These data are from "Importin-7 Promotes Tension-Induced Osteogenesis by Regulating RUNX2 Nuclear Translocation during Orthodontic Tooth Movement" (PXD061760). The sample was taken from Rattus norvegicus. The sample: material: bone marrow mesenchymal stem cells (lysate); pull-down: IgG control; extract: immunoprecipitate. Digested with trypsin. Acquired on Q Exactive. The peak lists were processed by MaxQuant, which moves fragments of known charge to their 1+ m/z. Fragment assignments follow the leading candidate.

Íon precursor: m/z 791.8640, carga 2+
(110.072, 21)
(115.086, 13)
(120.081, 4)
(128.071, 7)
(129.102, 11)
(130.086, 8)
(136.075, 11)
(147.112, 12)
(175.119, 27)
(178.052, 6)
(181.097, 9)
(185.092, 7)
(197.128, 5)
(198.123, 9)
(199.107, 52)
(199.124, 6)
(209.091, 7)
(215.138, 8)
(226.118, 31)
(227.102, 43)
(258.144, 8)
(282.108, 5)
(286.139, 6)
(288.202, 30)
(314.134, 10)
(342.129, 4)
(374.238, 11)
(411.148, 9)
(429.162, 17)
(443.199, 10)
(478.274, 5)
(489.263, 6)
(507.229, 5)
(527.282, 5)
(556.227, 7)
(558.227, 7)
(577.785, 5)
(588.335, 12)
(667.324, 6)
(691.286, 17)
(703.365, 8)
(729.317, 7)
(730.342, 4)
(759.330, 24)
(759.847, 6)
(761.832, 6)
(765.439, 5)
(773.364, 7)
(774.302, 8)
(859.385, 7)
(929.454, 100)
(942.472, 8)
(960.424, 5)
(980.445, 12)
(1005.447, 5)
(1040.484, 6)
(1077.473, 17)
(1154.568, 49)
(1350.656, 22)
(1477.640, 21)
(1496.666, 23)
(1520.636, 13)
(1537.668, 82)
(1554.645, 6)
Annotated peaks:
ion	m/z
y1 +K	147.112
y4 +GGL	374.238
y5 +D	489.263
y6 +V	588.335
y7 +D	703.365
y9 +PE	929.454
y11 +PQ	1154.568
y11²⁺	577.785
b2 +(+26)-EA	227.102
b3 +S	314.134
b4 +D	429.162
y1-H2O	129.102
y1-NH3	130.086
y10-NH3	1040.484
b2-H2O	209.091
b4-H2O	411.148
a1	128.071
a2	199.107
a3	286.139
int. PED	342.129
int. PEDVD	556.227
Best match: (+26)-EASDPQPEDVDGGLK (85%)
Error: -1.5 ppm
Matched intensity: 42%
Order not shown by the fragments: E1-A2, P5-Q6, P7-E8, G12-L14